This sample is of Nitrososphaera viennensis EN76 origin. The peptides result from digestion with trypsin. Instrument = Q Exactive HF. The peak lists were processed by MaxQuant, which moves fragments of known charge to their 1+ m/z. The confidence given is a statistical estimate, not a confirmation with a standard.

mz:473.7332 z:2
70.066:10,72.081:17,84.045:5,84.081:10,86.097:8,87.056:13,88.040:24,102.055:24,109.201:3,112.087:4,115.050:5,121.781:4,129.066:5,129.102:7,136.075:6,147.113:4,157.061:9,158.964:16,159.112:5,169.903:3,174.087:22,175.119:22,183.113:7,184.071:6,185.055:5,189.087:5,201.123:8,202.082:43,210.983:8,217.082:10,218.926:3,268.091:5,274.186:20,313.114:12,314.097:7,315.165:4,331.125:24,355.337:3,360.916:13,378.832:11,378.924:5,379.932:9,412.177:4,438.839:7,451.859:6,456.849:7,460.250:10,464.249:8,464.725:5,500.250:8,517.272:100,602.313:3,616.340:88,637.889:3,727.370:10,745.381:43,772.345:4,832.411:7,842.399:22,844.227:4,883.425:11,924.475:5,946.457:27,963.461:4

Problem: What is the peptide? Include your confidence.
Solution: NSEVGGEVR
Estimated probability: 0.99
Alternatives: nothing close

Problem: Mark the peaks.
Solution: y(1) = 175.119, y(2) = 274.186, y(4) = 460.250, y(5) = 517.272, y(6) = 616.340, y(7) = 745.381, y(8) = 832.411, b(2) = 202.082, b(3) = 331.125, b(8) = 772.345, y(5)-NH3 = 500.250, y(7)-H2O = 727.370, b(2)-H2O = 184.071, b(2)-NH3 = 185.055, b(3)-H2O = 313.114, b(3)-NH3 = 314.097, a(1) = 87.056, a(2) = 174.087, parent-H2O++ = 464.725, parent = 946.457, GG internal = 115.050, SE-CO internal = 189.087, SE internal = 217.082, V immonium = 72.081, E-H2O immonium = 84.045, E immonium = 102.055, R-NH3 immonium = 112.087

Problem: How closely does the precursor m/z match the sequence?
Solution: The error is +0.3 ppm relative to the theoretical m/z of 473.7331.